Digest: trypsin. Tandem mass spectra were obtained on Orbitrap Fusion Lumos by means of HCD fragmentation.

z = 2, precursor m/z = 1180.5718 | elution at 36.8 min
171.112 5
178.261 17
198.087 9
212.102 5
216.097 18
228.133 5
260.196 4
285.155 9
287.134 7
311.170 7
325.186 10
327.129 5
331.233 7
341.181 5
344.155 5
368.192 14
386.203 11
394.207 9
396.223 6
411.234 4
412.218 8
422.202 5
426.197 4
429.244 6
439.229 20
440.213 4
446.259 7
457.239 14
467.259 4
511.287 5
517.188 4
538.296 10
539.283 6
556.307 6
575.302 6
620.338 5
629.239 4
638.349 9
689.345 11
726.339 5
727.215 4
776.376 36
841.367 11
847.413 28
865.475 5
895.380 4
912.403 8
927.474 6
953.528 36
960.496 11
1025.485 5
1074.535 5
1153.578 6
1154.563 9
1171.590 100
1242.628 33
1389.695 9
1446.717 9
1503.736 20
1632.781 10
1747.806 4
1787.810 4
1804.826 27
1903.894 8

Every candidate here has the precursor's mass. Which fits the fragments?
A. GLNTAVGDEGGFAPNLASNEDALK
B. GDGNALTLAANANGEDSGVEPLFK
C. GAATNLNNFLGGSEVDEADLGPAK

Option A, GLNTAVGDEGGFAPNLASNEDALK.

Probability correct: 0.99
Assignments: y2+ +LK 260.196 | y3+ +A 331.233 | y4+ +D 446.259 | y5+ +E 575.302 | y6+ +N 689.345 | y7+ +S 776.376 | y8+ +A 847.413 | y9+ +L 960.496 | y10+ +N 1074.535 | y11+ +P 1171.590 | y12+ +A 1242.628 | y13+ +F 1389.695 | y14+ +G 1446.717 | y15+ +G 1503.736 | y16+ +E 1632.781 | y17+ +D 1747.806 | y18+ +G 1804.826 | y19+ +V 1903.894 | b2+ +GL 171.112 | b3+ +N 285.155 | b4+ +T 386.203 | b5+ +A 457.239 | b6+ +V 556.307 | y11-H2O+ 1153.578 | y11-NH3+ 1154.563 | y18-NH3+ 1787.810 | b4-H2O+ 368.192 | b5-H2O+ 439.229 | b5-NH3+ 440.213 | b6-H2O+ 538.296 | b6-NH3+ 539.283 | a5+ 429.244 | NT-H2O internal 198.087 | PN internal 212.102 | NT internal 216.097 | LN internal 228.133 | NTA internal 287.134 | PNL internal 325.186 | APNL internal 396.223